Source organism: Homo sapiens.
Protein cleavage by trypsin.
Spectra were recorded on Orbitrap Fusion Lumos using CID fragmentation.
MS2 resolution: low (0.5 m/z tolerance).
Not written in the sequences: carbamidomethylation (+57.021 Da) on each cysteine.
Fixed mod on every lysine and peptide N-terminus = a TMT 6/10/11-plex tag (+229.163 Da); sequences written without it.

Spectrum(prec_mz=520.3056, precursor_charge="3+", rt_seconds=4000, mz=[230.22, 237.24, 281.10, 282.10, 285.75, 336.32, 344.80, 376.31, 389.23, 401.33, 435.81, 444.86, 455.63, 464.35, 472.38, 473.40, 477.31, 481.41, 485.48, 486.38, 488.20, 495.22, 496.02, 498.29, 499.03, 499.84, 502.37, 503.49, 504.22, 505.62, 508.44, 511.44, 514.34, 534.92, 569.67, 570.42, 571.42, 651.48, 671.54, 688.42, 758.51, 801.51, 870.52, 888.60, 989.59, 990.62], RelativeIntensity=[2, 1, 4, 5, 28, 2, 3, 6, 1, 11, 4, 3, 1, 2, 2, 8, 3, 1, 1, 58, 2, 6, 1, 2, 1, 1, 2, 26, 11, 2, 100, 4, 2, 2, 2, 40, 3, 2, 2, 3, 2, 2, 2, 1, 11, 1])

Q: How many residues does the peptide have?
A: Number of residues: 10.

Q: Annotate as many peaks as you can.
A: 376.31 -> y1 +K; 473.40 -> y2 +P; 570.42 -> y3 +P; 285.75 -> y3(2+); 336.32 -> y4(2+) +T; 758.51 -> y5 +S; 688.42 -> b4; 801.51 -> b5 +L; 401.33 -> b5(2+); 444.86 -> b6(2+) +S; 989.59 -> b7 +T; 495.22 -> b7(2+); 435.81 -> b6-H2O(2+); 486.38 -> b7-H2O(2+); 534.92 -> b8-H2O(2+); 571.42 -> y3+i; 990.62 -> b7+i

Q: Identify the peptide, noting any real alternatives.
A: GQCILSTPPK
Chance of being right: 0.99